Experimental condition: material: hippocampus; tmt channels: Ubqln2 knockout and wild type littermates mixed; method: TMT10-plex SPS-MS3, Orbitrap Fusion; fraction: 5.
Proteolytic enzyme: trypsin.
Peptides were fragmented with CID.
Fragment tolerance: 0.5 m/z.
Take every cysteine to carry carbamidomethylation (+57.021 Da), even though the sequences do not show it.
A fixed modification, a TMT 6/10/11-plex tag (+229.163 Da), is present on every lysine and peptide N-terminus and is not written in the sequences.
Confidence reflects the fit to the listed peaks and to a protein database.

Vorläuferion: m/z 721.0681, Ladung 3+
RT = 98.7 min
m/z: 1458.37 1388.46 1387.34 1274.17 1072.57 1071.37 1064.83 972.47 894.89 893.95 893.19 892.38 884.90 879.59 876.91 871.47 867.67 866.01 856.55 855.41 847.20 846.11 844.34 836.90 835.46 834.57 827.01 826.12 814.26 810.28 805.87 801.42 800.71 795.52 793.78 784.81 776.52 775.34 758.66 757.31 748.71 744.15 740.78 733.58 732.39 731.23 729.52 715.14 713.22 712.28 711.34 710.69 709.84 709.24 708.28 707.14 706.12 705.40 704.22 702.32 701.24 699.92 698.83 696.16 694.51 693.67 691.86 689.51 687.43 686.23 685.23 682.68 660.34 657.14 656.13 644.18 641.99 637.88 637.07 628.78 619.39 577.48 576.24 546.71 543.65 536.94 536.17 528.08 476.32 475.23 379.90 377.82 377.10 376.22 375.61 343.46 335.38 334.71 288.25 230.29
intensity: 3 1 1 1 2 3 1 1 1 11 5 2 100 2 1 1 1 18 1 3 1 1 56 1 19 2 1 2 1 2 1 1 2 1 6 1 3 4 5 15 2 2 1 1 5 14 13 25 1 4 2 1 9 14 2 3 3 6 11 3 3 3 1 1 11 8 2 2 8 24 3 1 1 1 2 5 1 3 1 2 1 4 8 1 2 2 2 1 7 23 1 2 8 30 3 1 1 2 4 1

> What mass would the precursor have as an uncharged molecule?
Applying (m/z − 1.00728) × 3 yields 2160.182 Da.

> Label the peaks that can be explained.
884.90 [b17-H2O++ or b17-NH3++]; 844.34 [b16++]; 376.22 [y1]; 715.14 [parent-H2O+++]; 686.23 [y4-H2O]; 475.23 [y2]; 757.31 [y5-H2O]; 731.23 [b6]; 729.52 [b14++]; 893.95 [b17++]; 704.22 [y4]; 377.10 [y1 M+1]; 576.24 [y3]; 693.67 [b13++]; 476.32 [y2 M+1]; 732.39 [b6 M+1]; 644.18 [b5]; 775.34 [y5]; 776.52 [y5 M+1]; 1071.37 [b10]

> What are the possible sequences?
GQGTASPGSVSDLAQTVK - 99%

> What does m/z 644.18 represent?
That's b5 at m/z 644.18, in other words the first 5 residues (GQGTA), charge 1+.

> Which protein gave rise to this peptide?
Adenylate cyclase type 9 (Adcy9, P51830, Mus musculus), residues 605 to 622.